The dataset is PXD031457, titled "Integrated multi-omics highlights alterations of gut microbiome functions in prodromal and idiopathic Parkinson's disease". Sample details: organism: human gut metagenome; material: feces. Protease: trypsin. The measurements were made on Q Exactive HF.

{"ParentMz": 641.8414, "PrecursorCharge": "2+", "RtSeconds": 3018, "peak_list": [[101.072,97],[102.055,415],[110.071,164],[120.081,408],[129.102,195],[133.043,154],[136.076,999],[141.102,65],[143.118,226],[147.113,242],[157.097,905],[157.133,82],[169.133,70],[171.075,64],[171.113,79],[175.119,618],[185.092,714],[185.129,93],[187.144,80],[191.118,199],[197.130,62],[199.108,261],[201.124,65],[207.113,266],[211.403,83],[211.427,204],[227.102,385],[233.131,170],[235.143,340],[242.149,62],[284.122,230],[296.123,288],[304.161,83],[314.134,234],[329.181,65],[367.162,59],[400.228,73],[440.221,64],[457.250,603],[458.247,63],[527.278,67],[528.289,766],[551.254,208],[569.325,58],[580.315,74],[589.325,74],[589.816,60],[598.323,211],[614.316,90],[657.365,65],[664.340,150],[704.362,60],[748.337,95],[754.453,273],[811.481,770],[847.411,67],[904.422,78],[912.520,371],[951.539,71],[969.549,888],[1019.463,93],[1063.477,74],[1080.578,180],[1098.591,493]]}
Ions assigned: y1 = 175.119, y4 = 400.228, y5 = 457.250, y6 = 528.289, y8 = 754.453, y9 = 811.481, y10 = 912.520, y11 = 969.549, y12 = 1098.591, y13^2+ = 598.323, b2 = 185.092, b3 = 314.134, y5-17 = 440.221, y11-18 = 951.539, y12-18 = 1080.578, y13-18^2+ = 589.325, y13-17^2+ = 589.816, b3-18 = 296.123, a2 = 157.097, int(GI-28) = 143.118, int(IA-28) = 157.133, int(GI) = 171.113, int(IA) = 185.129, int(PE-28) = 199.108, int(PE) = 227.102, int(IAG) = 242.149, int(PEG) = 284.122, int(GTGI) = 329.181, immonium E = 102.055, y5 isotope = 458.247
Candidate peptides:
1. SPEGTGIIAGGPAR: very strong, 99%
Chemical formula: C54H91N17O19
Theoretical neutral mass: 1281.6677 Da
Mass error: +0.4 ppm
Backbone bonds with an ion: 10 of 13
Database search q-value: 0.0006
Neutral mass: 1281.668 Da